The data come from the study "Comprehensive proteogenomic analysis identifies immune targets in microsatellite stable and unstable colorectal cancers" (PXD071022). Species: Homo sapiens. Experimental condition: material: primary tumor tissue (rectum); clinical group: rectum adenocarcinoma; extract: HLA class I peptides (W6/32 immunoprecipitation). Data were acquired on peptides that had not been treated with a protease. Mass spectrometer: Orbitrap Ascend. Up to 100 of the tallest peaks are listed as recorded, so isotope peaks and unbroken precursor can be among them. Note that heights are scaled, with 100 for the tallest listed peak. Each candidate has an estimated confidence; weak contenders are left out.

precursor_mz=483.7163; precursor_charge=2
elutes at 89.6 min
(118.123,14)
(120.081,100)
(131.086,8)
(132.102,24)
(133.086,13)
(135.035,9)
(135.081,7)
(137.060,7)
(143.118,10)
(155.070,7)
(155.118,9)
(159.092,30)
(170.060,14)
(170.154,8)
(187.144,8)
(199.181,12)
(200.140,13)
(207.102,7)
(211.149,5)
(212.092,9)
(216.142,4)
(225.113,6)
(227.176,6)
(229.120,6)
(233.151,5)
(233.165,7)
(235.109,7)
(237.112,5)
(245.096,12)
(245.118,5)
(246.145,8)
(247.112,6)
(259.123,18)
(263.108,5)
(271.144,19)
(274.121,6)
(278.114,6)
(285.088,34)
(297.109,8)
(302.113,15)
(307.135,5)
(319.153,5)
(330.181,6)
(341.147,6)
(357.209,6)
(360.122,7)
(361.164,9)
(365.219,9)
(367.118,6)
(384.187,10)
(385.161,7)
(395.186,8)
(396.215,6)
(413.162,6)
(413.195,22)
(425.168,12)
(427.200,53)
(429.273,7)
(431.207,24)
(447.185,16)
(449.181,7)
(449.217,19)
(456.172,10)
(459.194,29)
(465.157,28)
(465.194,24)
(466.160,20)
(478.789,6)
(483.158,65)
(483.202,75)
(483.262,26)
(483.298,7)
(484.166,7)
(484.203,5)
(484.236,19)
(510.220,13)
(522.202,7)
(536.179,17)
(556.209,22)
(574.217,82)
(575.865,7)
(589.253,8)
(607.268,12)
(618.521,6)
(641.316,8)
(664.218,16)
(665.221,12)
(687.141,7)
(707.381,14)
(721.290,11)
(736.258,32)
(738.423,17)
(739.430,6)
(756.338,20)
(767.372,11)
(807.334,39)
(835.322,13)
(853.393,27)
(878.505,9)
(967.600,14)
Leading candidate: M(+15.99)PDVDFNL - very high, 99%
Calculated mass: 965.4164 Da | Matched intensity: 24% | Source protein: Neuroblast differentiation-associated protein AHNAK (AHNAK, Q09666) | Position in protein: 2314-2321 | Species: Homo sapiens | Order taken from the database: M1-P2
Explained peaks: imm F 120.081 | y1 132.102 | y2-NH3 229.120 | b2 245.096 | y2 246.145 | b3 360.122 | b4 459.194 | b5-CH4SO 510.220 | b5-H2O 556.209 | b5 574.217 | b6 721.290 | a7 807.334 | b7 835.322